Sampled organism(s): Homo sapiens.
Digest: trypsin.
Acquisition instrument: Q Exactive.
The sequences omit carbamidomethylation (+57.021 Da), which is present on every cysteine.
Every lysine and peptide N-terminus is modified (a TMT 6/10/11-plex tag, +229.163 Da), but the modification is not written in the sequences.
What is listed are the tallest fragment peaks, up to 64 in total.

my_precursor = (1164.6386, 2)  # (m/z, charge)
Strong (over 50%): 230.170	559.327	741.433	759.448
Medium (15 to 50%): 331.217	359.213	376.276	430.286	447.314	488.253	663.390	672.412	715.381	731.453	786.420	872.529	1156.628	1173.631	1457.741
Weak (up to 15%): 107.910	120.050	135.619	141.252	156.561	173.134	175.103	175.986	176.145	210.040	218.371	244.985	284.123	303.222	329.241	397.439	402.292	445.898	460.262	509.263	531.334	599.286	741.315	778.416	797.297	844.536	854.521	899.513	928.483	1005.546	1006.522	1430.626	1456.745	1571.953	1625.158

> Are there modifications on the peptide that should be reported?
No, nothing to report.

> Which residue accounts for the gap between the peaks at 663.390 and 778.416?
The interval measures 115.026 and matches aspartate (D), residue mass 115.027.

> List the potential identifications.
TVELSIPADPANLDSEAK
Reliability: 99%

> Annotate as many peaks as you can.
376.276 y1, 447.314 y2, 663.390 y4, 778.416 y5, 1005.546 y7, 1173.631 y9, 1456.745 y12, 331.217 b1, 430.286 b2, 559.327 b3, 672.412 b4, 759.448 b5, 872.529 b6, 741.433 b5-H2O, 854.521 b6-H2O, 303.222 a1, 402.292 a2, 531.334 a3, 731.453 a5, 844.536 a6, 284.123 internal PAD, 230.170 intact tag

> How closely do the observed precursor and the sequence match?
Calculation gives m/z 1164.6386, hence an error of 0.0 ppm.

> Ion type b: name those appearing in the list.
b1, b2, b3, b4, b5 and b6.

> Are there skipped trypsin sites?
It has none.

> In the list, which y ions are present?
y1, y2, y4, y5, y7, y9 and y12.